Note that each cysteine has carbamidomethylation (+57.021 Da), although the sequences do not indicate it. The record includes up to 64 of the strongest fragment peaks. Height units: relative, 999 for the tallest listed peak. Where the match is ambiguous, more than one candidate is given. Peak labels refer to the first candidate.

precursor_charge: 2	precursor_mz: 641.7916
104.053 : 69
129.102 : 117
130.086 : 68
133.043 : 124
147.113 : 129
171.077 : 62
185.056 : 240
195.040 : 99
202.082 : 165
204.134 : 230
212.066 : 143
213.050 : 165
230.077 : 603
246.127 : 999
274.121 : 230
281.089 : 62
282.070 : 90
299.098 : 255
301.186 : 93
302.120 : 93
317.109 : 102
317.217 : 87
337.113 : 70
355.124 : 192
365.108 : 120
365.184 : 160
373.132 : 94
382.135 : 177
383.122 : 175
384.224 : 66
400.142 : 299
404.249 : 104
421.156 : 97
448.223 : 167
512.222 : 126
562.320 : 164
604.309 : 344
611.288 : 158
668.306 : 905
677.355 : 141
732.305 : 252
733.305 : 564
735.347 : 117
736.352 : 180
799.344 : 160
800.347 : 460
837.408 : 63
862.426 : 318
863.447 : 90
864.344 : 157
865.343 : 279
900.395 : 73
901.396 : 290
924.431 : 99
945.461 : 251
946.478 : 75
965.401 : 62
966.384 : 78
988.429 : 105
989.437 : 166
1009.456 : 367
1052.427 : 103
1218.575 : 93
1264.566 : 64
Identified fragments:
imm(M): 104.053
y1-18: 129.102
y1-17: 130.086
a1: 133.043
y1: 147.113
y2: 204.134
a2: 246.127
b2: 274.121
y3: 317.217
y4: 404.249
b3: 421.156
y6: 562.320
y9: 862.426
y10-64: 945.461
y10: 1009.456
Likeliest peptide: CIM[Oxidation]GQDGTSLGK [99%]
Matched intensity: 27%
Backbone bonds with an ion: 7 of 11
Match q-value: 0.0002
Neutral mass: 1281.569 Da
Residues the ladder does not order: C1-I2, G4-D6, G7-T8

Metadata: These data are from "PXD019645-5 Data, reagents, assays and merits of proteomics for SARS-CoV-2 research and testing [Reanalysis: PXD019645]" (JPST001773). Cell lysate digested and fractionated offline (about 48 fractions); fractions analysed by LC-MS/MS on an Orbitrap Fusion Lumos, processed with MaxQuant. Protein cleavage by trypsin. Spectra from Orbitrap Fusion Lumos.